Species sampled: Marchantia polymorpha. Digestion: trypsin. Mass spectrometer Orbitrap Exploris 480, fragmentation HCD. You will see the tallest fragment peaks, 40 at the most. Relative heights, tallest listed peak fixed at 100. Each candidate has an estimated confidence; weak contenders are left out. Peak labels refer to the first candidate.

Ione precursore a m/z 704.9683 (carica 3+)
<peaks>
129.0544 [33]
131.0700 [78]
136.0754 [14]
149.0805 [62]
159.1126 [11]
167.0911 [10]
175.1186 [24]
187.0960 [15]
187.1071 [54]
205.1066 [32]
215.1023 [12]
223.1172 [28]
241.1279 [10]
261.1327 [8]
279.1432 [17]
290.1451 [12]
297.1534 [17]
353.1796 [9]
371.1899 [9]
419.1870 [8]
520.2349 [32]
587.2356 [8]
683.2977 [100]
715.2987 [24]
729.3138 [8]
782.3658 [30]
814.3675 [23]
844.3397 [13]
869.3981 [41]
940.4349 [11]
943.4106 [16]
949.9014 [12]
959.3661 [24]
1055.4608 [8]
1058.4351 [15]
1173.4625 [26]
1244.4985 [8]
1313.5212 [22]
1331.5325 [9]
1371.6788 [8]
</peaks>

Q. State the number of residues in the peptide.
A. 19 residues in total.

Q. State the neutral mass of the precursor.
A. Multiplying (m/z − 1.00728) by 3 gives a neutral mass of 2111.883 Da.

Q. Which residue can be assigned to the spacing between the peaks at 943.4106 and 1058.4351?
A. Between the peaks lies a gap of 115.0245, matching aspartate (D), for which the residue mass is 115.0269.

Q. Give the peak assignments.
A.
ion	m/z
Imm-Y	136.0754
y1	175.1186
a2	187.1071
b2	215.1023
y2	290.1451
y3	419.1870
y4	520.2349
b11++	587.2356
y5	683.2977
b7	715.2987
y6	782.3658
b8	814.3675
y7	869.3981
y8	940.4349
b9	943.4106
y17++	949.9014
y9	1055.4608
b10	1058.4351
b11	1173.4625
b12	1244.4985
b13-H2O	1313.5212
b13	1331.5325

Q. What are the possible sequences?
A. DVGDRGDVEDDASVYTEDR (99%)

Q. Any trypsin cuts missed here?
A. 1, after R5.

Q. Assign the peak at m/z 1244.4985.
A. The annotation at m/z 1244.4985 is b12, which stands for the first 12 residues (DVGDRGDVEDDA), charge 1+.

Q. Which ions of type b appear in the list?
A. b2, b7, b8, b9, b10, b11, b12 and b13.